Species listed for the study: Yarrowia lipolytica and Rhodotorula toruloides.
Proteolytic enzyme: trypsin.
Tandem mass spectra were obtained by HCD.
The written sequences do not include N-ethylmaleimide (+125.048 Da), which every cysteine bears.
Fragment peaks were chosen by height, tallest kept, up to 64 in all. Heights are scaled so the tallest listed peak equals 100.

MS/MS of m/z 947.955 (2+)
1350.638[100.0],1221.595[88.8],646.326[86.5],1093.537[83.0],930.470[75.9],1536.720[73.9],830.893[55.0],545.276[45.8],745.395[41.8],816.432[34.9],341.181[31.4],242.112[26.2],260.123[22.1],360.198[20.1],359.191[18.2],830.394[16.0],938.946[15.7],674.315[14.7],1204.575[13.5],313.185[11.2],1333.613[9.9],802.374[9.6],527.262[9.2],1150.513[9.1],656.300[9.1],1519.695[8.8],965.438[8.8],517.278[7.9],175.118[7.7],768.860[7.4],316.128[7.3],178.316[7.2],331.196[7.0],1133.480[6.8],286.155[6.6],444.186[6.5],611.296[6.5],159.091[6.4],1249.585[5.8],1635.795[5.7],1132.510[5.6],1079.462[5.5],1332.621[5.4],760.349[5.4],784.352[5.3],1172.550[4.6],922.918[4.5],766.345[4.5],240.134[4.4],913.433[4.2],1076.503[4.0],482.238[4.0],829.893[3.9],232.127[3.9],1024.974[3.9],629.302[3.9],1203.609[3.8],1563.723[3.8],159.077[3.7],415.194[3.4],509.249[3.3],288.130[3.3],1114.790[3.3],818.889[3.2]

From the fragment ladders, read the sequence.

The neutral mass of the precursor (m/z 947.955, 2+) is 1893.895 Da.

We read the y series from the C-terminus, starting from water plus a proton (19.018):
y1 175.118: +156.100 = R
y3 360.198: +185.080 = a gap that may be A + N, or G + Q (this step gives no order)
y? 646.326: +286.128 = a stretch of undetermined residues
y? 745.395: +99.069 = V
y? 816.432: +71.037 = A
y? 930.470: +114.038 = N
y? 1093.537: +163.067 = Y
y? 1221.595: +128.058 = Q
y? 1536.720: +315.125 = a gap that may be E + W (this step gives no order)
y? 1635.795: +99.075 = V
The last y ion falls 259.11 short of MH+, which corresponds to a gap that may be M + Q (this step gives no order)

The b series goes from the N-terminus, and its starting value is a proton (1.007):
b2 159.077: +158.070 = a gap that may be A + S, or G + T (this step gives no order)
b3 260.123: +101.046 = T
b4 359.191: +99.068 = V
b5 545.276: +186.085 = W
b6 674.315: +129.039 = E
b7 802.374: +128.059 = Q
b8 965.438: +163.064 = Y
b9 1079.462: +114.024 = N
b10 1150.513: +71.051 = A
b11 1249.585: +99.072 = V
b12 1350.638: +101.053 = T

From b 1350.638, y 360.198 and the neutral mass: 185.07 = a gap that may be A + N, or G + Q (this step gives no order)

So far the sequence reads [158.070 Da]TVWEQYNAVT[185.07 Da][185.080 Da]R, with masses in place of the unread parts.

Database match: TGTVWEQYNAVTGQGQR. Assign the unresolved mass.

- TG: calculated 158.069, observed 158.070
- GQ: calculated 185.080, observed 185.07
- GQ: calculated 185.080, observed 185.080
Total: 1893.897 Da calculated, 1893.895 Da from the precursor.

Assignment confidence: almost certain
Fragment ions: 1350.638 b12; 1221.595 y11; 646.326 y6; 1093.537 y10; 930.470 y9; 1536.720 y13; 545.276 b5; 745.395 y7; 816.432 y8; 341.181 b4-H2O; 242.112 b3-H2O; 260.123 b3; 360.198 y3; 359.191 b4; 938.946 parent-H2O(2+); 674.315 b6; 1204.575 y11-NH3; 1333.613 b12-NH3; 802.374 b7; 527.262 b5-H2O; 1150.513 b10; 656.300 b6-H2O; 1519.695 y13-NH3; 965.438 b8; 517.278 a5; 175.118 y1; 768.860 y13(2+); 316.128 int WE; 331.196 a4; 1133.480 b10-NH3; 286.155 y2-NH3; 444.186 int WEQ; 611.296 y11(2+); 159.091 imm W; 1249.585 b11; 1635.795 y14; 1132.510 b10-H2O; 1079.462 b9; 1332.621 b12-H2O; 760.349 y13-NH3(2+); 784.352 b7-H2O; 1076.503 y10-NH3; 232.127 a3; 629.302 y6-NH3; 159.077 b2; 415.194 int VWE